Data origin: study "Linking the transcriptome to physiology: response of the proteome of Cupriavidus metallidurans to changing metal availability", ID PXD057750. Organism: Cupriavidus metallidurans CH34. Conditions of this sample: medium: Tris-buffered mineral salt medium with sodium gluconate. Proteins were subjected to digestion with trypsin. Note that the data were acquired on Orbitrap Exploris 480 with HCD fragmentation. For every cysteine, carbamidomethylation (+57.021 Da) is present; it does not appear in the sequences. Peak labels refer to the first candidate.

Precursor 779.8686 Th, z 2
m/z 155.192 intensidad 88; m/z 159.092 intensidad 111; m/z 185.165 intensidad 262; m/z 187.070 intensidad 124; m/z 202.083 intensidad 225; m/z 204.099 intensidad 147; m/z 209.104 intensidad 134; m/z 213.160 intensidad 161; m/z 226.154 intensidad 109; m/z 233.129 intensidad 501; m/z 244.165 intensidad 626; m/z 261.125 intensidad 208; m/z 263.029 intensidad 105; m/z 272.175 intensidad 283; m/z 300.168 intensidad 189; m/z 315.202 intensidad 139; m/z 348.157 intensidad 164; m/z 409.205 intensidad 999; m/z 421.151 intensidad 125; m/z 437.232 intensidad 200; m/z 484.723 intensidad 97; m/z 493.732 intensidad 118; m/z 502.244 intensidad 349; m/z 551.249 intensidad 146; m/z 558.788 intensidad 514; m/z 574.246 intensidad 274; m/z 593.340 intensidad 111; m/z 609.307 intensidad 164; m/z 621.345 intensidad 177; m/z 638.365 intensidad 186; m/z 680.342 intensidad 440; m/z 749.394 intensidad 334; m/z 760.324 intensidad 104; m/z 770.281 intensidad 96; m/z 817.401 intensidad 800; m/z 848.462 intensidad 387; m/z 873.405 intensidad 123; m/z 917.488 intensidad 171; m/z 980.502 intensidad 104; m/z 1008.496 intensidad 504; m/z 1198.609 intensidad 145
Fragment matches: 204.099 y2 +NA; 551.249 y5 +PYS; 213.160 b2 +LV; 621.345 b6; 749.394 b7 +Q; 848.462 b8 +V; 1008.496 b9 +C; 187.070 y2-NH3; 185.165 a2; 593.340 a6; 980.502 a9; 348.157 internal-PYS
Peptide matches:
1. LVEAAHQVCPYSNA - 0.90
Mods: only the fixed ones
Theoretical neutral mass: 1557.7246 Da
Precursor mass error: -1.2 ppm
Bonds covered: 6 of 13
Protein: Organic hydroperoxide resistance protein OhrB, 0smC family (ohrB, Q1LH86)
Protein positions: 115-128
Species: Cupriavidus metallidurans
Neutral mass: 1557.723 Da
Termini: one end was not made by the enzyme